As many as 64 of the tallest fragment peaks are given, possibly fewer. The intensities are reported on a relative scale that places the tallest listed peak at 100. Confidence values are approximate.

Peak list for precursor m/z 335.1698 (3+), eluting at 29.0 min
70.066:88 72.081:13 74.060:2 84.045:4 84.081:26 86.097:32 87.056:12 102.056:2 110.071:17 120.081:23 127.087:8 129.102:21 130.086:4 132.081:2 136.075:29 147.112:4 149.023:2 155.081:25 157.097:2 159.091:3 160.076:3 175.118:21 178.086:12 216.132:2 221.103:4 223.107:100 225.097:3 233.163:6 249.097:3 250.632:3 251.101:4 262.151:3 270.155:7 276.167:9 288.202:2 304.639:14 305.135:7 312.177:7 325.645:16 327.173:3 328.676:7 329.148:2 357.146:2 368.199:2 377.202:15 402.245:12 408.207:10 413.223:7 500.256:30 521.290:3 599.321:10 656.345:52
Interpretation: SYPGVSHTR
Est. probability: 99%
Chemical formula: C43H66N14O14 | Monoisotopic mass: 1002.4883 Da | Explained intensity: 67% | Bond coverage: 7 of 8 | Measured neutral mass: 1002.488 Da | Order not shown by the fragments: S1-Y2
Peak assignments:
70.066 88 imm. P
72.081 13 imm. V
74.060 2 imm. T
84.045 4 ?
84.081 26 ?
86.097 32 ?
87.056 12 ?
102.056 2 ?
110.071 17 imm. H
120.081 23 ?
127.087 8 internal PG-CO
129.102 21 internal GV-CO
130.086 4 ?
132.081 2 ?
136.075 29 imm. Y
147.112 4 ?
149.023 2 ?
155.081 25 internal PG
157.097 2 internal GV
159.091 3 ?
160.076 3 ?
175.118 21 y1
178.086 12 ?
216.132 2 ?
221.103 4 ?
223.107 100 a2
225.097 3 internal SH
233.163 6 ?
249.097 3 ?
250.632 3 y4^2
251.101 4 b2
262.151 3 ?
270.155 7 ?
276.167 9 y2
288.202 2 ?
304.639 14 ?
305.135 7 ?
312.177 7 ?
325.645 16 ?
327.173 3 ?
328.676 7 y6^2
329.148 2 ?
357.146 2 ?
368.199 2 y7-H2O^2
377.202 15 y7^2
402.245 12 ?
408.207 10 ?
413.223 7 y3
500.256 30 y4
521.290 3 ?
599.321 10 y5
656.345 52 y6

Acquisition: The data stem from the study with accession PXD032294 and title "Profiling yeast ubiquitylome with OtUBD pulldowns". Sample organism: Saccharomyces cerevisiae. Protease for the digest: trypsin. Spectra were acquired on Q Exactive.